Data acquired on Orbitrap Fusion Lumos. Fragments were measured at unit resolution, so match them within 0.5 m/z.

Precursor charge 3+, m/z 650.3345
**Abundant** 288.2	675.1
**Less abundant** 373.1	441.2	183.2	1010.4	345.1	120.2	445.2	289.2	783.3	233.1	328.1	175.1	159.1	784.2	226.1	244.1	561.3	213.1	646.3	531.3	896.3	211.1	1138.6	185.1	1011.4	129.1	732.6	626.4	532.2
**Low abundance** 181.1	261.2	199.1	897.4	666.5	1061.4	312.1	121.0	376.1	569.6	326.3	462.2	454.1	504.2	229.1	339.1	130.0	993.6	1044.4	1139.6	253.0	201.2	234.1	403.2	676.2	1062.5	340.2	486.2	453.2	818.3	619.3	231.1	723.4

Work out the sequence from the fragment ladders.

The neutral mass of the precursor (m/z 650.3345, 3+) is 1947.982 Da.

The y series goes from the C-terminus, and its starting value is water plus a proton (19.018):
y1 175.1: +156.1 = R
y2 288.2: +113.1 = L/I
y3 403.2: +115.0 = D
y4 531.3: +128.1 = K/Q
y5 646.3: +115.0 = D
y6 783.3: +137.0 = H
y7 896.3: +113.0 = L/I
y8 1010.4: +114.1 = N
y9 1138.6: +128.2 = K/Q
What remains between the final y ion and the whole peptide (MH+)? 810.4 = a gap, not read here

b series, reading in from the N-terminus, initial value a proton (1.007):
b2 226.1: +225.1 = tentatively K/Q + P, order unknown
b3 373.1: +147.0 = F
b4 486.2: +113.1 = L/I

Between the cleavages of b 486.2 and y 1138.6, by the precursor mass: 325.2 = a gap, not read here

These singly charged ions give only part of the sequence: [225.1 Da]FL[325.2 Da](K/Q)NLHD(K/Q)DLR. Mass does not tell L from I, so L stands for either.

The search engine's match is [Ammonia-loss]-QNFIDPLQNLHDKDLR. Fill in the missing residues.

Gap 225.1 -> [Ammonia-loss]-QN (225.075)
Gap 325.2 -> DPL (325.164)
Total: 1947.980 Da calculated, 1947.982 Da from the precursor.

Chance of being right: 99%
What each peak is:
175.1,y1+
226.1,b2+
288.2,y2+
345.1,a3+
373.1,b3+
403.2,y3+
486.2,b4+
531.3,y4+
626.4,y10++
646.3,y5+
675.1,y11++
723.4,y12-H2O++
732.6,y12++
783.3,y6+
896.3,y7+
993.6,y8-NH3+
1010.4,y8+
1011.4,y8+ iso1
1138.6,y9+
1139.6,y9+ iso1